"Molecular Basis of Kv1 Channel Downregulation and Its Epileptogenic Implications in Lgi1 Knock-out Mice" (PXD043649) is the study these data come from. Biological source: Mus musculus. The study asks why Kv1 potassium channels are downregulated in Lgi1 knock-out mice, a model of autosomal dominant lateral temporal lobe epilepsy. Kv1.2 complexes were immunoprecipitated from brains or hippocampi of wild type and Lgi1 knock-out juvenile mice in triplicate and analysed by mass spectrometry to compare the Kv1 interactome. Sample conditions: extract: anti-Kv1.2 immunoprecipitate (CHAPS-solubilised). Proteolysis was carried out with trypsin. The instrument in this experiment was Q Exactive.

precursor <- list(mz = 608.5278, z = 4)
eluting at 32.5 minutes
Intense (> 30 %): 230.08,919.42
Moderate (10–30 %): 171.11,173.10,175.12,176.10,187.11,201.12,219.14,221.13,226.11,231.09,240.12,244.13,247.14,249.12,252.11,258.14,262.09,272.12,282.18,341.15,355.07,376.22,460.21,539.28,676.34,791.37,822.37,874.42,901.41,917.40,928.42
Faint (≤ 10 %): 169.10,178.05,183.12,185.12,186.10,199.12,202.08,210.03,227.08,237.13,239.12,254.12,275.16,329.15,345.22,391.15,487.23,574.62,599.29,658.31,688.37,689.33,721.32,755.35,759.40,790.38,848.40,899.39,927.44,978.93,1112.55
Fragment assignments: 202.08 [a2], 230.08 [b2], 329.15 [b3], 376.22 [y3], 539.28 [y4], 676.34 [y5], 689.33 [y11(2+)], 790.38 [y6], 927.44 [y7]
Matches: {"[Carbamidomethyl]-GDVFTC[Carbamidomethyl]SVMHEALHNHYTQK": "very low", "GD[Carbamidomethyl]VFTC[Carbamidomethyl]SVMHEALHNHYTQK": "very low"}
The peaks do not settle the modification site.
Precursor neutral mass: 2430.082 Da